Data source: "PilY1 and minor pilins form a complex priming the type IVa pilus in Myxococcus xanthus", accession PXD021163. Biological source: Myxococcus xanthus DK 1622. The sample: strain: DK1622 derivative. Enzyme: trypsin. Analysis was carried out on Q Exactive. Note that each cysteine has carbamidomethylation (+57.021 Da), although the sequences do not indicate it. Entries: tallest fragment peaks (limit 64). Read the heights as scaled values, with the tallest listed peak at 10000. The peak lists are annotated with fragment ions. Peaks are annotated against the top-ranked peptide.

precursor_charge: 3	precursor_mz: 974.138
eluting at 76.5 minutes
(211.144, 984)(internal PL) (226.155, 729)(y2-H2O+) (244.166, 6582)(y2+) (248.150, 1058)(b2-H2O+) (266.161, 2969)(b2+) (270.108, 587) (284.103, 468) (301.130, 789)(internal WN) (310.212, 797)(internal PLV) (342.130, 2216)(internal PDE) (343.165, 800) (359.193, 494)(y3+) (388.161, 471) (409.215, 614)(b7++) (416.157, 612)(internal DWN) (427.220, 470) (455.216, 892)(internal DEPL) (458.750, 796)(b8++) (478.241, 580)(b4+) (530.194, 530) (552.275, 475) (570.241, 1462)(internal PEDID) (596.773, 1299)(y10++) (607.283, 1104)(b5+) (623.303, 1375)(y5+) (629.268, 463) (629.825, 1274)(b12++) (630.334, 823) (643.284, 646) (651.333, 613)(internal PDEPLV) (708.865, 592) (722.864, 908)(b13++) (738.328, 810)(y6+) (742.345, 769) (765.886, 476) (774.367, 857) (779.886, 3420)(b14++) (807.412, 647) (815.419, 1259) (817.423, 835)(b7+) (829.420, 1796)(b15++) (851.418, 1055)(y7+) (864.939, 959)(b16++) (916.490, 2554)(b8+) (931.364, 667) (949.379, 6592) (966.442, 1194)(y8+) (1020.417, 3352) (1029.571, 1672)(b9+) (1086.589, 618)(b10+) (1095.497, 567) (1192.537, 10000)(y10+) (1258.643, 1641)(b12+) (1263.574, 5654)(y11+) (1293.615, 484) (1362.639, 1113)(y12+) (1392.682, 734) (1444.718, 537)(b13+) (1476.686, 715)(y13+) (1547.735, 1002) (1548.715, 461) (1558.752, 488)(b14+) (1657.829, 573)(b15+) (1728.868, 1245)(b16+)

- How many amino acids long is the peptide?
  A total of 26 residues.

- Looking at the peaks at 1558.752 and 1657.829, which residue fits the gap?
  The gap amounts to 99.077; the matching residue is valine (V) at residue mass 99.068.

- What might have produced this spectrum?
  * HKPDEPLVLGGDWNVAPEDIDTYDPK: very strong, 99%

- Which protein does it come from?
  Exodeoxyribonuclease III (BHS09_25950, A0AAE6G365), residues 135 to 160.

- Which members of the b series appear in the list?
  b2, b4, b5, b7, b8, b9, b10, b12, b13, b14, b15 and b16.